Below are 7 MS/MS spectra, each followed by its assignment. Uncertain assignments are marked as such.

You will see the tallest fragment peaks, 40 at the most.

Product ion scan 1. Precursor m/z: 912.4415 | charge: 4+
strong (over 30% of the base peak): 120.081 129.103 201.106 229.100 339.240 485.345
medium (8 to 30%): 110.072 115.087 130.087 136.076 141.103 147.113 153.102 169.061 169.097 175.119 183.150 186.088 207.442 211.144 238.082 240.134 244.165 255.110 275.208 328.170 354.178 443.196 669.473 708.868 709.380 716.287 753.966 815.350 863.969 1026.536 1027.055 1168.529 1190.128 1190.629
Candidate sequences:
1. T(+79.97)VKRMQEMSGWDVVANVVVHQQQQQQQQQK picked at isotope +1	doubtful
2. TVKRMQEMS(+79.97)GWDVVANVVVHQQQQQQQQQK picked at isotope +1	doubtful
Precursor neutral mass: 3645.737 Da (M+1 peak)
Peak assignments, assuming the first: 110.072 is immonium H | 129.103 is y1-H2O | 130.087 is y1-NH3 | 147.113 is y1

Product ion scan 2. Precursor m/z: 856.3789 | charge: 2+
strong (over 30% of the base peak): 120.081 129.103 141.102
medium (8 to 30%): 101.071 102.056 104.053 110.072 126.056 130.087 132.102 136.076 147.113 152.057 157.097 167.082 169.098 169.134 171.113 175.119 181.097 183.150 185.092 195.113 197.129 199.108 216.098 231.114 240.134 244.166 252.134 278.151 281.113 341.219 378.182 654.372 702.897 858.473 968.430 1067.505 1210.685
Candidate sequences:
1. APT(+79.97)FFVSQEDQSFK picked at isotope +1	fairly confident
Chemical formula: C75H108N17O27P | Theoretical neutral mass: 1709.7338 Da | Precursor neutral mass: 1710.743 Da (M+1 peak) | Residues the ladder does not order: A1-P2, T3-F5, S7-F13
Peak assignments: 101.071 is immonium Q | 102.056 is immonium E | 120.081 is immonium F | 129.103 is y1-H2O | 130.087 is y1-NH3 | 141.102 is a2 | 147.113 is y1 | 169.098 is b2 | 252.134 is b3-H3PO4 | 968.430 is y8 | 1067.505 is y9

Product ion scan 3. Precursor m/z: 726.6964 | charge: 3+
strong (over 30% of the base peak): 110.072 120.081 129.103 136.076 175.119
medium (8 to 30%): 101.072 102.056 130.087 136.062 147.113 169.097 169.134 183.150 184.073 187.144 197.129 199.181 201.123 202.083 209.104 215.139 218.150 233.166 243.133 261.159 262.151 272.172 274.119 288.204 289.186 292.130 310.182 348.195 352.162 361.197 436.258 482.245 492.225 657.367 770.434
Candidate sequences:
1. LTSKPS(+79.97)NEDLLEIYALYK picked at isotope +1	tentative
2. LTS(+79.97)KPSNEDLLEIYALYK picked at isotope +1	doubtful
3. LT(+79.97)SKPSNEDLLEIYALYK picked at isotope +1	doubtful
Precursor neutral mass: 2177.067 Da (M+1 peak)
Peak assignments, assuming the first: 102.056 is immonium E | 129.103 is y1-H2O | 130.087 is y1-NH3 | 136.076 is immonium Y | 147.113 is y1 | 187.144 is a2 | 197.129 is b2-H2O | 215.139 is b2 | 310.182 is y2 | 657.367 is y5 | 770.434 is y6

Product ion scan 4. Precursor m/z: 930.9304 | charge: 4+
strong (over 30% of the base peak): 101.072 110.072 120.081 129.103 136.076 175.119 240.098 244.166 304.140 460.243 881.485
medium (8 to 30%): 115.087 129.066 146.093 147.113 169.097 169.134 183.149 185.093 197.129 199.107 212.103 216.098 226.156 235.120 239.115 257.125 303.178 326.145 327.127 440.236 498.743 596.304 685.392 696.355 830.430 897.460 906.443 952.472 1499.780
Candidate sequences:
1. QQS(+79.97)QPTMLYHQPSRESLYQQQQQQQQHQR picked at isotope +2	doubtful
2. QQSQPTMLYHQPSRES(+79.97)LYQQQQQQQQHQR picked at isotope +2	doubtful
3. QQSQPT(+79.97)MLYHQPSRESLYQQQQQQQQHQR picked at isotope +2	doubtful
4. QQSQPTMLYHQPS(+79.97)RESLYQQQQQQQQHQR picked at isotope +2	doubtful
Precursor neutral mass: 3719.692 Da (M+2 peak)
Peak assignments, assuming the first: 101.072 is a1 | 110.072 is immonium H | 136.076 is immonium Y | 175.119 is y1 | 239.115 is b2-H2O | 240.098 is b2-NH3 | 257.125 is b2 | 303.178 is y2 | 326.145 is b3-H3PO4 | 440.236 is y3 | 696.355 is y5 | 952.472 is y7

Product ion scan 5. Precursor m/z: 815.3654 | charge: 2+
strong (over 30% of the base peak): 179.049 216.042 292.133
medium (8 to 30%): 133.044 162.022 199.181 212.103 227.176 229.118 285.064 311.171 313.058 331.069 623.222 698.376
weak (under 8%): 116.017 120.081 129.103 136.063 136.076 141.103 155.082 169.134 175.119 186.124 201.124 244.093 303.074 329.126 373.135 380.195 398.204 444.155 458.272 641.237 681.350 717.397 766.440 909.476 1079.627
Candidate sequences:
1. ILVENEPNVS(+79.97)YIC(+57.02)	leaning
2. ILVENEPNVSY(+79.97)IC(+57.02)	doubtful
Precursor neutral mass: 1628.716 Da
Peak assignments, assuming the first: 133.044 is immonium C(cam) | 136.076 is immonium Y | 179.049 is y1 | 199.181 is a2 | 227.176 is b2 | 292.133 is y2 | 311.171 is int(PNV) | 373.135 is int(ENE) | 444.155 is int(S(+79.97)YI) | 641.237 is int(PNVS(+79.97)Y) | 681.350 is b6-NH3 | 698.376 is b6 | 909.476 is b8

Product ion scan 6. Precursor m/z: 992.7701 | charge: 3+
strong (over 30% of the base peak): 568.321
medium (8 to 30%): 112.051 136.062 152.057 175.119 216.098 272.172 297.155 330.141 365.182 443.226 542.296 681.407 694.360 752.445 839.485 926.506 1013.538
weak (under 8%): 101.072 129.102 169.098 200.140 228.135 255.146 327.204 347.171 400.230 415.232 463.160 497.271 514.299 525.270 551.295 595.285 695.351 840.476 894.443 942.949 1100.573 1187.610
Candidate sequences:
1. SQNLVST(+79.97)PPST(+79.97)PSGTSSSSSSSALPAQPR picked at isotope +1	doubtful
2. SQNLVST(+79.97)PPSTPSGTS(+79.97)SSSSSSALPAQPR picked at isotope +1	doubtful
3. SQNLVST(+79.97)PPSTPS(+79.97)GTSSSSSSSALPAQPR picked at isotope +1	doubtful
4. SQNLVST(+79.97)PPS(+79.97)TPSGTSSSSSSSALPAQPR picked at isotope +1	doubtful
Precursor neutral mass: 2975.288 Da (M+1 peak)
Peak assignments, assuming the first: 101.072 is immonium Q | 169.098 is int(PA) | 175.119 is y1 | 200.140 is int(NL-CO) | 216.098 is b2 | 228.135 is int(NL) | 255.146 is y2-NH3 | 272.172 is y2 | 297.155 is int(PAQ) | 327.204 is int(NLV) | 330.141 is b3 | 400.230 is y3 | 415.232 is a4 | 443.226 is b4 | 463.160 is int(ST(+79.97)PP) | 514.299 is a5 | 525.270 is b5-NH3 | 542.296 is b5 | 551.295 is y5-NH3 | 568.321 is y5 | 681.407 is y6 | 752.445 is y7 | 926.506 is y9 | 1013.538 is y10 | 1100.573 is y11 | 1187.610 is y12

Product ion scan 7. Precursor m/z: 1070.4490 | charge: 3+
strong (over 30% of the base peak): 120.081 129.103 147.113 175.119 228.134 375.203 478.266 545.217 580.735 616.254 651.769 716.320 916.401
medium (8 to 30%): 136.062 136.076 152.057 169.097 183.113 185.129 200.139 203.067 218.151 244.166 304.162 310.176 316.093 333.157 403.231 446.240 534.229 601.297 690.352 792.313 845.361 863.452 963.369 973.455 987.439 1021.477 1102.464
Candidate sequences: none found
Precursor neutral mass: 3208.325 Da

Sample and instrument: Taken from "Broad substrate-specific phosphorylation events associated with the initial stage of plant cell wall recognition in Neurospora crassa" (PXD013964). Material from Neurospora crassa was analysed. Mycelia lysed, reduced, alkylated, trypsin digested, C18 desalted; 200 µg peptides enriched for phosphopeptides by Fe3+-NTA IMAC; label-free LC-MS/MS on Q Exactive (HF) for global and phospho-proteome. Peptides were produced with trypsin as the protease.